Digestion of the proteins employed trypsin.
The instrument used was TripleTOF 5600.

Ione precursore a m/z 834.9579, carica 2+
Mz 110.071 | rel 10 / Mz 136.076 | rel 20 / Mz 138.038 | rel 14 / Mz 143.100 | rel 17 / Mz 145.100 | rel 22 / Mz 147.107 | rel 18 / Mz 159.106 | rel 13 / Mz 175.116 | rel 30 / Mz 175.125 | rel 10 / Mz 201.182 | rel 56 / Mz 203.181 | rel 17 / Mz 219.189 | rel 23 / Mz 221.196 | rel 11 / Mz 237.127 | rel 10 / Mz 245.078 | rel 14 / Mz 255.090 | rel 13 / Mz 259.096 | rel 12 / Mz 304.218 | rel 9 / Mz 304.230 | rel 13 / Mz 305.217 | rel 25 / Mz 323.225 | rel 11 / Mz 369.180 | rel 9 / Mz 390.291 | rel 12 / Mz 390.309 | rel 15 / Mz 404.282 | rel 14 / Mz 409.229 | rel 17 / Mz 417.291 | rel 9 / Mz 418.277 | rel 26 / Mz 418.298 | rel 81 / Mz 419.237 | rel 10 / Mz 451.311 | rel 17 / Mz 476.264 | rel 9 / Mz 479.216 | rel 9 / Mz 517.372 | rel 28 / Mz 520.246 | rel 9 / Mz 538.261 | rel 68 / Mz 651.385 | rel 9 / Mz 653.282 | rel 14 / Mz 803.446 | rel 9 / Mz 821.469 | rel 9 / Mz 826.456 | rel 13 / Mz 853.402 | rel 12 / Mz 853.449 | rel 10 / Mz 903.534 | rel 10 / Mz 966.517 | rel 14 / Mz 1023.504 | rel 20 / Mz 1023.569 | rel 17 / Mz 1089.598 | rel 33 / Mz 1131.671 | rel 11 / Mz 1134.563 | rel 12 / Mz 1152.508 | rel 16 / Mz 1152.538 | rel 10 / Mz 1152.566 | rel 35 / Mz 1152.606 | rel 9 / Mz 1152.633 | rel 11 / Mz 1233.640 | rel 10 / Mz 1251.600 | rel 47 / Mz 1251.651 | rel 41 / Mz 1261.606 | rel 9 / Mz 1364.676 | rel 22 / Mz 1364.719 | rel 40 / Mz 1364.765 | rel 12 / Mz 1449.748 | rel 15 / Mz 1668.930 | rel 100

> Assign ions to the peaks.
175.116 y1 +R, 538.261 y4 +EFS, 653.282 y5 +D, 853.402 y7 +SI, 1023.504 y9 +GL, 1152.566 y10 +Q(+0.98), 1251.600 y11 +V, 418.298 b1 +(+304.21)-I, 517.372 b2 +V, 903.534 b6, 1131.671 b8 +ID, 520.246 y4-18, 1134.563 y10-18, 390.309 a1, 826.456 prec-17^2+

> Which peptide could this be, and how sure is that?
(+304.21)-IVQ(+0.98)GLSIDEFSR
Posterior probability: 99%

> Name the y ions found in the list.
y1, y4, y5, y7, y9, y10 and y11.